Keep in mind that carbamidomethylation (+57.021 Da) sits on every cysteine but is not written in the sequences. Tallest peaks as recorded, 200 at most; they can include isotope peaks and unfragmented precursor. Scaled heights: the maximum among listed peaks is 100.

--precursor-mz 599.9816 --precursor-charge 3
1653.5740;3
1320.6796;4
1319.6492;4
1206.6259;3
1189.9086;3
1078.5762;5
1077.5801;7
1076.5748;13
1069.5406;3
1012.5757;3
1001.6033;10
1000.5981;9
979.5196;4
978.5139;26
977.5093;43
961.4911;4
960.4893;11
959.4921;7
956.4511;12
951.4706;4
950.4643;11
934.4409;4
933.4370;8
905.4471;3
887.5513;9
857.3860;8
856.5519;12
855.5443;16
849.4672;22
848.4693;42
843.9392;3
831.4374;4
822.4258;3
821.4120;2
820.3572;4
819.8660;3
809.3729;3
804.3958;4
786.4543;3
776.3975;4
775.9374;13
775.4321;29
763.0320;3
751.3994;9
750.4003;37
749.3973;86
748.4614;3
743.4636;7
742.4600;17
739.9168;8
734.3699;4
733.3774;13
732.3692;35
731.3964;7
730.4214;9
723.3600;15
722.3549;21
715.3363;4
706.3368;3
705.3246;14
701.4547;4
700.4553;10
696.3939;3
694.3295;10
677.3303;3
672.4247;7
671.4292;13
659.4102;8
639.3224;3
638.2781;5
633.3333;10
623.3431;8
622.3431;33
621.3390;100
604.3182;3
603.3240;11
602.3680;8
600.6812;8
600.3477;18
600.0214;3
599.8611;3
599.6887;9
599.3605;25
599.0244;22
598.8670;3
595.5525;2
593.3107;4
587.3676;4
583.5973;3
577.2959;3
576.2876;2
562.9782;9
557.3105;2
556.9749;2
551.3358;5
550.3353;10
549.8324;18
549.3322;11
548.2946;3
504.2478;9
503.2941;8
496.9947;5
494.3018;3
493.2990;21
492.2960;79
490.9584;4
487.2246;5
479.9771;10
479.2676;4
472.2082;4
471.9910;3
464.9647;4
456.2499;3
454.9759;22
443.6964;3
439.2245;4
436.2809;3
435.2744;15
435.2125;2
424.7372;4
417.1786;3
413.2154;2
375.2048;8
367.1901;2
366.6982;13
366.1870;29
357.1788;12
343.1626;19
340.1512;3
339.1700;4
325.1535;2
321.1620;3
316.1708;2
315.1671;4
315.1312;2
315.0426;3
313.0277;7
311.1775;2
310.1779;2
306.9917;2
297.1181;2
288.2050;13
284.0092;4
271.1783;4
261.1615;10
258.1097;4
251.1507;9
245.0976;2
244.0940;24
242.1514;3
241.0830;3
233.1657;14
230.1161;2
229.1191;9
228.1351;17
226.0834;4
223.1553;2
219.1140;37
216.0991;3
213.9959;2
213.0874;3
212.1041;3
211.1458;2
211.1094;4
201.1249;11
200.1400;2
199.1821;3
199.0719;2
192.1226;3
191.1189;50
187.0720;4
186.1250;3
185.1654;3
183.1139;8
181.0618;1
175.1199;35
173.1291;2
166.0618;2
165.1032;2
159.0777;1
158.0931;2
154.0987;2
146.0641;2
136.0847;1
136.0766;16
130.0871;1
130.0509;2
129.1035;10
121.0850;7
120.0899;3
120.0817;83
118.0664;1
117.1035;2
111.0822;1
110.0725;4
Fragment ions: 175.1199 -> y1 +R | 288.2050 -> y2 +L | 435.2744 -> y3 +F | 492.2960 -> y4 +G | 621.3390 -> y5 +E | 749.3973 -> y6 +Q | 375.2048 -> y6²⁺ | 848.4693 -> y7 +V | 424.7372 -> y7²⁺ | 977.5093 -> y8 +E | 1076.5748 -> y9 +V | 219.1140 -> b2 +AF | 366.1870 -> b3 +F | 479.2676 -> b4 +L | 593.3107 -> b5 +N | 722.3549 -> b6 +E | 950.4643 -> b8 +VE | 158.0931 -> y1-NH3 | 271.1783 -> y2-NH3 | 603.3240 -> y5-H2O | 604.3182 -> y5-NH3 | 732.3692 -> y6-NH3 | 831.4374 -> y7-NH3 | 959.4921 -> y8-H2O | 960.4893 -> y8-NH3 | 576.2876 -> b5-NH3 | 705.3246 -> b6-NH3 | 804.3958 -> b7-NH3 | 933.4370 -> b8-NH3 | 191.1189 -> a2 | 159.0777 -> int EG-CO | 187.0720 -> int EG | 200.1400 -> int LN-CO | 201.1249 -> int EV-CO | 211.1094 -> int EV-H2O | 216.0991 -> int NE-CO | 226.0834 -> int NE-H2O | 228.1351 -> int LN | 229.1191 -> int EV | 230.1161 -> int QE-CO | 233.1657 -> int FL-CO | 244.0940 -> int NE | 258.1097 -> int QE | 261.1615 -> int FL | 315.1312 -> int QEG | 325.1535 -> int NEV-H2O | 339.1700 -> int LNE-H2O | 343.1626 -> int NEV | 357.1788 -> int LNE | 456.2499 -> int LNEV | 472.2082 -> int NEVE | 504.2478 -> int FLNE | 120.0817 -> imm F | 121.0850 -> imm F M+1 | 192.1226 -> a2 M+1 | 245.0976 -> int NE M+1 | 367.1901 -> b3 M+1 | 436.2809 -> y3 M+1 | 493.2990 -> y4 M+1 | 494.3018 -> y4 M+2 | 622.3431 -> y5 M+1 | 623.3431 -> y5 M+2 | 723.3600 -> b6 M+1 | 733.3774 -> y6-NH3 M+1 | 750.4003 -> y6 M+1 | 751.3994 -> y6 M+2 | 849.4672 -> y7 M+1 | 934.4409 -> b8-NH3 M+1 | 951.4706 -> b8 M+1 | 961.4911 -> y8-NH3 M+1 | 978.5139 -> y8 M+1 | 979.5196 -> y8 M+2 | 1077.5801 -> y9 M+1 | 1078.5762 -> y9 M+2
Interpretation: AFFLNEVEVQEGFLR (0.99)
Molecular formula: C84H124N20O24 | Calculated monoisotopic mass: 1796.9097 Da | Precursor error: +7.4 ppm | Bonds covered: 13 of 14 | Protein match: Activating signal cointegrator 1 complex subunit 1 (ASCC1, Q8N9N2) | Protein positions: 166-180 | Neutral mass: 1796.923 Da

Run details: The specimen is from Homo sapiens. Fragmentation | HCD.